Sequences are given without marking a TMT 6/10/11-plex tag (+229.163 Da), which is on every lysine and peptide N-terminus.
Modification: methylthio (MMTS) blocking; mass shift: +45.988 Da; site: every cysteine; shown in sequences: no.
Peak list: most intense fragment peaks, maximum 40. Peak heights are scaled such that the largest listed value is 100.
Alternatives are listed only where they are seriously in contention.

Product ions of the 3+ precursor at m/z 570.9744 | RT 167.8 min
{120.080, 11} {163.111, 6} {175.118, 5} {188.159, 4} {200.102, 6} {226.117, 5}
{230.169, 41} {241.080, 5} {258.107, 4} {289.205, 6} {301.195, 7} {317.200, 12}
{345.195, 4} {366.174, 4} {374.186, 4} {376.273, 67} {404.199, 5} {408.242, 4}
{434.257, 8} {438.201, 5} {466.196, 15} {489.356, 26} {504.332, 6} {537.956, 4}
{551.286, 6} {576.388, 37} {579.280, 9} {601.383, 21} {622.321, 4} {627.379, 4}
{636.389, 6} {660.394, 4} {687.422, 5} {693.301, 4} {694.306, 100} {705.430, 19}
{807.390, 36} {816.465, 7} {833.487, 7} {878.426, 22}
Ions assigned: [(376.273, "y1"), (489.356, "y2"), (576.388, "y3"), (705.430, "y4"), (833.487, "y5"), (317.200, "b1"), (466.196, "b2"), (579.280, "b3"), (694.306, "b4"), (807.390, "b5"), (878.426, "b6"), (687.422, "y4-H2O"), (816.465, "y5-NH3"), (408.242, "y5-H2O^2+"), (289.205, "a1"), (438.201, "a2"), (551.286, "a3"), (200.102, "internal AQ"), (258.107, "internal QE"), (230.169, "cleaved tag")]
Call: SCLDLAQESLK
Confidence in the match: almost certain
Formula: C67[13C]8H129N15[15N]2O23S2 | Precursor error: -4.9 ppm | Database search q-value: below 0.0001 | Neutral mass: 1709.901 Da | Order not fixed by the main ion series: none

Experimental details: The study covers Mus musculus and Rattus norvegicus. Protein digestion was performed with trypsin. Measured on Q Exactive HF.